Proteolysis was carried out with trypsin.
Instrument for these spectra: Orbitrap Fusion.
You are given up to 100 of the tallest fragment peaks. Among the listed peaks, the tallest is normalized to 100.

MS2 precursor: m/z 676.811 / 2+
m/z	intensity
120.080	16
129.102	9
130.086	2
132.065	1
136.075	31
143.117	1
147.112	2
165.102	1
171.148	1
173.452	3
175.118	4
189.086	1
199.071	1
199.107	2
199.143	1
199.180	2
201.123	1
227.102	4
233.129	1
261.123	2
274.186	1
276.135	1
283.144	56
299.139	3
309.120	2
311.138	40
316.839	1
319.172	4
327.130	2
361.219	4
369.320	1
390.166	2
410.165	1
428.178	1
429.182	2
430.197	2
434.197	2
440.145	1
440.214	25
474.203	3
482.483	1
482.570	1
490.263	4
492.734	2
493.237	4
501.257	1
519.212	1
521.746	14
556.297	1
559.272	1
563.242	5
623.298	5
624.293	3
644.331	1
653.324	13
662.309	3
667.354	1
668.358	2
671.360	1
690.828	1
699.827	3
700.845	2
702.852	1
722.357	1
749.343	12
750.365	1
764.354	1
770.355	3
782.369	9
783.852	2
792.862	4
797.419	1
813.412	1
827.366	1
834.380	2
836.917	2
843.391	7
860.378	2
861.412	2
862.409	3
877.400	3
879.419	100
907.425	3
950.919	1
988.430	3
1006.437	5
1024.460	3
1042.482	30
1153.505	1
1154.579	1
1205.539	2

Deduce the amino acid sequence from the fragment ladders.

The precursor, m/z 676.811 with charge state 2+, has neutral mass 1351.607 Da.

Stepping through the y ions from the C-terminus, beginning from water plus a proton (19.018):
y1 175.118: +156.100 = R
y2 274.186: +99.068 = V
y3 361.219: +87.033 = S
y4 490.263: +129.044 = E
y5 653.324: +163.061 = Y
y6 782.369: +129.045 = E
y7 879.419: +97.050 = P
y8 1042.482: +163.063 = Y
y9 1205.539: +163.057 = Y
From the last y ion to the intact peptide (MH+): 147.08 = F

The b series goes from the N-terminus, and its starting value is a proton (1.007):
b2 311.138: +310.131 = possibly F + Y
b3 474.203: +163.065 = Y

The spectrum is assigned to FYYPEYESVR, calculated mass 1351.608 Da.

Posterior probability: 0.99
Assigned peaks:
120.080 → F immonium
136.075 → Y immonium
175.118 → y1
199.107 → int. PE-CO
227.102 → int. PE
233.129 → int. YP-CO
261.123 → int. YP
274.186 → y2
283.144 → a2
311.138 → b2
361.219 → y3
390.166 → int. YPE
440.214 → y7++
474.203 → b3
490.263 → y4
521.746 → y8++
653.324 → y5
764.354 → y6-H2O
782.369 → y6
861.412 → y7-H2O
879.419 → y7
1042.482 → y8
1205.539 → y9